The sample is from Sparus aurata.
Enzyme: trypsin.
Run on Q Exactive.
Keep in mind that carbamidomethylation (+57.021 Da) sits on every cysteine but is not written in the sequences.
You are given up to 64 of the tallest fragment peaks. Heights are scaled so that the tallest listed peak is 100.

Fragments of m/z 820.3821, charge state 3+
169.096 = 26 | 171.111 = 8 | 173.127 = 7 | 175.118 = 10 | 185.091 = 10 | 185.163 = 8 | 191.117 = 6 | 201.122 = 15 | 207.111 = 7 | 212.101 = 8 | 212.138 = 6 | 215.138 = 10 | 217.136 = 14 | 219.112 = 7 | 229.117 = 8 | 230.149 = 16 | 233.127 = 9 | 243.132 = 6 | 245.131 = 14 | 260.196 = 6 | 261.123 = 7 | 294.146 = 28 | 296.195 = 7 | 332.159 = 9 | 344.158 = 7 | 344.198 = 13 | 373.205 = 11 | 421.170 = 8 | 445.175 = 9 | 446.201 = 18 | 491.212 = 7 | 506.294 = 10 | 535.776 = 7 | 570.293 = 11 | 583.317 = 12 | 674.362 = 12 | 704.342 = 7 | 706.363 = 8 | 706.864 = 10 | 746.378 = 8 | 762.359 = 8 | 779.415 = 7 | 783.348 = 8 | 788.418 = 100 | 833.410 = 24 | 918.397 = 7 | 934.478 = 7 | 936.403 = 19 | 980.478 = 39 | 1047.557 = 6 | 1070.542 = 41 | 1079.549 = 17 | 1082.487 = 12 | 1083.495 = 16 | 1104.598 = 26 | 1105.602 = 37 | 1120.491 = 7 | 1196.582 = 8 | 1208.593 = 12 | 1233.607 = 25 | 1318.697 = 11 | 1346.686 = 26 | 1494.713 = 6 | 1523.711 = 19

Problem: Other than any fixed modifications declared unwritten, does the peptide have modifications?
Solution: Modifications to report: none.

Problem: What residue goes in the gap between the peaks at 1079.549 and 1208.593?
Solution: The difference is 129.044, which corresponds to glutamate (E), residue mass 129.043.

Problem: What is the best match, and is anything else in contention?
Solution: PAYNPYTEPSMEVFSYHEGLK (0.99)

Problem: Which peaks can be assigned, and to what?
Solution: y2 = 260.20, y5 = 583.32, y6 = 746.38, y7 = 833.41, y8 = 980.48, y9 = 1079.55, y10 = 1208.59, y13 = 1523.71, y13 2+ = 762.36, b2 = 169.10, b3 = 332.16, b4 = 446.20, b8 = 936.40, b10 = 1120.49, b8-H2O = 918.40, internal EPSM = 445.18, internal PYTE = 491.21

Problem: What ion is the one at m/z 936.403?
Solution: m/z 936.403 is identified as b8, representing the first 8 residues (PAYNPYTE), charge 1+.

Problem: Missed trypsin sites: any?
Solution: Zero.